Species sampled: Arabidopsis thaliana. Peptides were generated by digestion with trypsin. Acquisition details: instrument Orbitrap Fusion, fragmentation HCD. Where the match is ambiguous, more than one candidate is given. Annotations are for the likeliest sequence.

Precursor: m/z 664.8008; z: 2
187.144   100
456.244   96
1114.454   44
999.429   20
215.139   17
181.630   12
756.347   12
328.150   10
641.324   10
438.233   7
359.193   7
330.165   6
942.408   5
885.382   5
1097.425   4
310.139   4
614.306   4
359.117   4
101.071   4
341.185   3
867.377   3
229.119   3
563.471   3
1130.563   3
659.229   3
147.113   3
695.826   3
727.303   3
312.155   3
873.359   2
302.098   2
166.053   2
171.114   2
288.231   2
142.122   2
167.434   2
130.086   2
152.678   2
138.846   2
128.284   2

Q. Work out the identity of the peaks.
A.
| m/z | ion |
|---|---|
| 187.144 | a2 |
| 456.244 | y4 |
| 1114.454 | y11 |
| 999.429 | y10 |
| 215.139 | b2 |
| 756.347 | y7 |
| 641.324 | y6 |
| 438.233 | y4-H2O |
| 359.193 | y3 |
| 330.165 | b3 |
| 942.408 | y9 |
| 885.382 | y8 |
| 1097.425 | y11-NH3 |
| 310.139 | internal PPD |
| 359.117 | internal DGGE |
| 101.071 | Imm-Q |
| 341.185 | y3-H2O |
| 867.377 | y8-H2O |
| 229.119 | internal LD |
| 147.113 | y1 |
| 727.303 | b8-H2O |
| 312.155 | b3-H2O |
| 873.359 | b9 |
| 302.098 | internal GED |
| 130.086 | y1-NH3 |

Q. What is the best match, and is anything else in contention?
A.
1. TLDGGEDGQPPDK	0.99

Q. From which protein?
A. Synaptotagmin-1 (SYT1, Q9SKR2), residues 367 to 379 (not unique: other genes encoding it, 3).